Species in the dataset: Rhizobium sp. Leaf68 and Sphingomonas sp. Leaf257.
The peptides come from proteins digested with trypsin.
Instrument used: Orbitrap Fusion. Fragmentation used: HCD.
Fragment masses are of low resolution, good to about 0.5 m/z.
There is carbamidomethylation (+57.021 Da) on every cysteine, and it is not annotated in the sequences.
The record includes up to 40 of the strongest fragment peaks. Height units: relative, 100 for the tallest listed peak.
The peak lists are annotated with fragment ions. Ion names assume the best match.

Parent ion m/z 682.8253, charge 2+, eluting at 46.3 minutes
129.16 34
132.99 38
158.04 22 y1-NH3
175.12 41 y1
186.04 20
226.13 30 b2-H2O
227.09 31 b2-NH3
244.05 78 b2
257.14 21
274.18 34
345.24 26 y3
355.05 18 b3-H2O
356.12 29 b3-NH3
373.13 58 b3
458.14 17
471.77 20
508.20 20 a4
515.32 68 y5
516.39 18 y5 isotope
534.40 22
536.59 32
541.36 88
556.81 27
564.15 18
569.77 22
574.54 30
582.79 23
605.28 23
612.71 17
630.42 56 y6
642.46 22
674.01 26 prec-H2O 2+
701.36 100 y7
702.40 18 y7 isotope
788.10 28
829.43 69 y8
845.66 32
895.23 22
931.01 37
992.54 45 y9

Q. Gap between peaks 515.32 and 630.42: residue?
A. The spacing of 115.10 matches aspartate (D), whose residue mass is 115.03.

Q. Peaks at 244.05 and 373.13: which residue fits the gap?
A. The residue matching the gap of 129.08 is glutamate (E), residue mass 129.04.

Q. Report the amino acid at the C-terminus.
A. Arginine, written R.

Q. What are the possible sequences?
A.
1. DQEYQADGLGIR, probability 0.99

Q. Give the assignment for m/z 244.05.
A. The peak at m/z 244.05 comes from b2, that is, the first 2 residues (DQ), charge 1+.

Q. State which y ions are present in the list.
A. y1, y3, y5, y6, y7, y8 and y9.

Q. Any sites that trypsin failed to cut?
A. No site was missed.

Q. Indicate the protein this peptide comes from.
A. M48 family metalloprotease (HKX05_12185, A0A7Y7UQP5, Sphingomonas sanguinis), residues 172 to 183 (other genes whose proteins hold it: 3).